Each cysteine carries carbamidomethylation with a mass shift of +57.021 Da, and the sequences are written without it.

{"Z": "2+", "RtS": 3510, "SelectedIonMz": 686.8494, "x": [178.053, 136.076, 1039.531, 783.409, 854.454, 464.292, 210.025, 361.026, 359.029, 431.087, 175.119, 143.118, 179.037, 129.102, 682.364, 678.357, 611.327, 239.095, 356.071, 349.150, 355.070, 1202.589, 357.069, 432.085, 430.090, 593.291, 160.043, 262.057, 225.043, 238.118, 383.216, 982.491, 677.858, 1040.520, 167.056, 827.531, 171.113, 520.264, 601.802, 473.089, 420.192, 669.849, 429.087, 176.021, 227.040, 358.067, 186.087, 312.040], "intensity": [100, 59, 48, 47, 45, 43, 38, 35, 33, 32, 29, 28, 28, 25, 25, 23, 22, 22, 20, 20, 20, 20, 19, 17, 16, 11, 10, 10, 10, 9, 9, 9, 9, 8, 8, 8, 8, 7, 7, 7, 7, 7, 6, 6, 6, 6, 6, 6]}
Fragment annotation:
y1 +R 175.12
y3 +AH 383.22
y5 +LD 611.33
y6 +A 682.36
y7 +T 783.41
y8 +A 854.45
y10 +GQ 1039.53
y10^2 520.26
y11 +Y 1202.59
y11^2 601.80
b2 +AV 171.11
y11-NH3^2 593.29
a2 143.12
int YGQ 349.15
Y immonium 136.08
Sequence: AVYGQATALDAHR (almost certain)
Formula: C59H93N19O19
Intensity explained: 39%
Bond coverage: 8 of 12
Protein match: Amidohydrolase-related domain-containing protein (PA3170, Q9HZ64)
Organism: Pseudomonas aeruginosa
Neutral mass: 1371.684 Da

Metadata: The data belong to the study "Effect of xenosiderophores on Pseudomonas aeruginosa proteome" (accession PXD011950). Sample species: Pseudomonas aeruginosa PAO1. The digesting enzyme was trypsin. Data acquired on Q Exactive.